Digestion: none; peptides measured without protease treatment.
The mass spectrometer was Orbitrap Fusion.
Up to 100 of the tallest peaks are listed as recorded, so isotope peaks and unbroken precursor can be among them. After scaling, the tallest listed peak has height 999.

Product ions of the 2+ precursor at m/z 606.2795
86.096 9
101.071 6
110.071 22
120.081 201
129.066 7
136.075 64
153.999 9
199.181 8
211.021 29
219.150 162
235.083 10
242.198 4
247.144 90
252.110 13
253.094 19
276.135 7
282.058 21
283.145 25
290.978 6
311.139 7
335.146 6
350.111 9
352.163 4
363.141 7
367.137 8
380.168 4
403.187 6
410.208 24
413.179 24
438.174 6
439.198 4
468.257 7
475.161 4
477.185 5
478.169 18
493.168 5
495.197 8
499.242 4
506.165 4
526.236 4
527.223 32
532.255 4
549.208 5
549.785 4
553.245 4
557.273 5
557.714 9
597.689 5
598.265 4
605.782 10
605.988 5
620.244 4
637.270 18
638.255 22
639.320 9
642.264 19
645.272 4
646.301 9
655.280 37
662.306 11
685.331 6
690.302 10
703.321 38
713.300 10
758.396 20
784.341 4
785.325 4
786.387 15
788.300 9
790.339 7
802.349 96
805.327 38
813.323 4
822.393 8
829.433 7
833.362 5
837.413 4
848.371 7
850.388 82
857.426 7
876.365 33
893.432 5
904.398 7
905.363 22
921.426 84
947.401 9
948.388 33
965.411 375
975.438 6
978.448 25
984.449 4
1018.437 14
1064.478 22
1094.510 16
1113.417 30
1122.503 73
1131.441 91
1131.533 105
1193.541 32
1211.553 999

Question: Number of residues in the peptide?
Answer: Peptide length = 10 residues.

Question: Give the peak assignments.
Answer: y4 413.179, y5 +N 527.223, y6 +Q 655.280, y7 +F 802.349, y8 +Y 965.411, y9 +V 1064.478, b2 +FV 247.144, b3 +Y 410.208, b4 +F 557.273, b5 +Q 685.331, b8^2 +NHD 526.236, b9 +A 1122.503, y6-18 637.270, y6-17 638.255, y7-18 784.341, y7-17 785.325, y8-18 947.401, y8-17 948.388, b9-17^2 553.245, a2 219.150, a9 1094.510, precursor 1211.553, int. NH 252.110, int. HD 253.094, int. FQ 276.135, int. YF-28 283.145, int. YF 311.139, int. NHD 367.137, int. QNH 380.168, int. NHDA 438.174, int. YFQ 439.198, int. QNHD 495.197, Imm-Q 101.071, Imm-H 110.071, Imm-F 120.081, Imm-Y 136.075

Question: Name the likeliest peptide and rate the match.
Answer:
#1 FVYFQNHDAA (confidence 0.99)